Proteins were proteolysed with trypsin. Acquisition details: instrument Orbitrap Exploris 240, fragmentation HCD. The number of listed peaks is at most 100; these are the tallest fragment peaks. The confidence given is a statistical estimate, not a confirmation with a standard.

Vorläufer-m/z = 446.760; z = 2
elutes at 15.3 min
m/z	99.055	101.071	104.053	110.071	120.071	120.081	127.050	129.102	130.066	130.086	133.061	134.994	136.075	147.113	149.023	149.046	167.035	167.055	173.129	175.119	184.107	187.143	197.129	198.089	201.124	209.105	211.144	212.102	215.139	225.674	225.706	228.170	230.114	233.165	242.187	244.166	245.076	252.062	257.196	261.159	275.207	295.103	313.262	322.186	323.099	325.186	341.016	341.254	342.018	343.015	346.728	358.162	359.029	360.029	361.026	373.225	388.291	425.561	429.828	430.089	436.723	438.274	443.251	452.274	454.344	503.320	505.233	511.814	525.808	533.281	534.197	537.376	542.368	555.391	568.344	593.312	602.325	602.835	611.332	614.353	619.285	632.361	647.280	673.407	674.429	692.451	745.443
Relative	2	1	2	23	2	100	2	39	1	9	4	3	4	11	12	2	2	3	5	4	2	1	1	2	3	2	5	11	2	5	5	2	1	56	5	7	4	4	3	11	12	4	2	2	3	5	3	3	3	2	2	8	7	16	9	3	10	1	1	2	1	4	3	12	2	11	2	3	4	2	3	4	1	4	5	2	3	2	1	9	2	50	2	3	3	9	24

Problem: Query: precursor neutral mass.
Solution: The neutral mass is 891.505 Da, from (m/z − 1.00728) × 2.

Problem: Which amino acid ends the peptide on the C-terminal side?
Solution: Lysine, written K.

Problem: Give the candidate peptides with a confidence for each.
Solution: FLEDIKK (firm)

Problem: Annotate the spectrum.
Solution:
120.081,Imm-F
129.102,y1-H2O
130.086,y1-NH3
147.113,y1
233.165,a2
242.187,int(IK)
245.076,int(ED)
257.196,y2-H2O
261.159,b2
275.207,y2
358.162,int(LED)
373.225,y6²⁺
388.291,y3
503.320,y4
505.233,b4
614.353,y5-H2O
632.361,y5
745.443,y6